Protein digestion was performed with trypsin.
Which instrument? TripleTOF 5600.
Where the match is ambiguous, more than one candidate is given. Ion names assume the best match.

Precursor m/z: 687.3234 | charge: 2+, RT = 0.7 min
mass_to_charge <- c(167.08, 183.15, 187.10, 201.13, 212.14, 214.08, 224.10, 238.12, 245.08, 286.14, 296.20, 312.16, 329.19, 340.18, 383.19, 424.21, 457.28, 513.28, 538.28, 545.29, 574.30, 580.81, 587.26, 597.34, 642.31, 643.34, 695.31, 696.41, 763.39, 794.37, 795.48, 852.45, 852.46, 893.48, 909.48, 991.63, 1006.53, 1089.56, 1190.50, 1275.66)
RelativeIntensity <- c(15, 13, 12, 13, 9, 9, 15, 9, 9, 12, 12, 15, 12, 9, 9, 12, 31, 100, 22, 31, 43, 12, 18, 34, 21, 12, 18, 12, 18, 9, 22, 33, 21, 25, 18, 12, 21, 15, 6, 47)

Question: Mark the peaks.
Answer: 329.19 y3 +PGR; 513.28 y5 +PS; 642.31 y6 +E; 852.46 y8 +PI; 909.48 y9 +G; 1006.53 y10 +P; 587.26 y11^2 +S(ph); 201.13 b2 +SL; 312.16 y3-NH3; 538.28 y11-H3PO4^2; 763.39 b8-H3PO4

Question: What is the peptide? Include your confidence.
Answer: SLS(ph)PGPIEPSPGR
Conf.: secure, 99%

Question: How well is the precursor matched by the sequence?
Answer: Compared with the calculated m/z (687.3267), the error amounts to -4.8 ppm.

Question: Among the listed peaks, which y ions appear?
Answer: y3, y5, y6, y8, y9, y10 and y11.